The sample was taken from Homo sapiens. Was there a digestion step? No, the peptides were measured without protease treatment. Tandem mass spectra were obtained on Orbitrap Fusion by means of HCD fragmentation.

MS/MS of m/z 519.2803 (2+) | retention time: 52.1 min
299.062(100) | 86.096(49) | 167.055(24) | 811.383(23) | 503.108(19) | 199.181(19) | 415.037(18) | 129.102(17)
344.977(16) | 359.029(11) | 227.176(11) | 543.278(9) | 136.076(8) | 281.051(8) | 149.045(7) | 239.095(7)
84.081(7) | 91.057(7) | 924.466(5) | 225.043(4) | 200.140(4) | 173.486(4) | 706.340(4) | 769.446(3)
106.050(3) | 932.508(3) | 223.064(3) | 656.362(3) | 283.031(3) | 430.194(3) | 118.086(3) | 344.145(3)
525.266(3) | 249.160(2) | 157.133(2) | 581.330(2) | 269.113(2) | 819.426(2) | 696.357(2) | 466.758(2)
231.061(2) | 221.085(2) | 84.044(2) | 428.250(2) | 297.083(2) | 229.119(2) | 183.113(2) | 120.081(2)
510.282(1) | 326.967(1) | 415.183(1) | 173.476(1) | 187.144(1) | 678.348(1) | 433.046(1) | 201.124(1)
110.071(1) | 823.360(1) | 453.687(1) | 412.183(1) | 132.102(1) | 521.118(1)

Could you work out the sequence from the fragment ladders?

Taking the precursor at m/z 519.2803 with its charge of 2+, we get a neutral mass of 1036.546 Da.

y ions read from the C-terminal end; the starting point is water plus a proton (19.018):
y1 106.050: +87.032 = S
y2 269.113: +163.063 = Y
y? 581.330: +312.217 = a gap consistent with R + R
y? 696.357: +115.027 = D
y? 811.383: +115.026 = D
y? 924.466: +113.083 = L/I
From the final y ion to the full peptide (MH+): 113.09 = L/I

b ladder, starting at 1.007 for a proton, read from the N-terminus:
b2 227.176: +226.169 = a gap consistent with L/I + L/I
b? 656.362: +429.186 = an unread stretch
b? 769.446: +113.084 = L/I
b? 932.508: +163.062 = Y
Final b -> MH+ less water: 87.03 = S

b 656.362 plus y 581.330 differs from the neutral mass plus two protons by 199.13 = a gap that may be A + K (this step gives no order)

The steps fix LLDD[gap 199.13]LYS, where a mass stands for residues that they leave open. Mass does not tell L from I, so L stands for either.

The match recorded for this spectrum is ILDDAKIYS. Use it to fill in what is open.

The gap of 199.13 is AK, calculated 199.132.
The peptide's calculated mass is 1036.544 Da.

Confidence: firm, 99%
What each peak is: 106.050 y_1, 269.113 y_2, 581.330 y_5, 696.357 y_6, 811.383 y_7, 924.466 y_8, 227.176 b_2, 656.362 b_6, 769.446 b_7, 932.508 b_8, 466.758 b_8++, 678.348 y_6-H2O, 199.181 a_2, 344.145 internal-LDD, 415.183 internal-LDDA, 428.250 internal-DAKI, 430.194 internal-DDAK, 84.081 immonium K-NH3, 86.096 immonium L/I, 136.076 immonium Y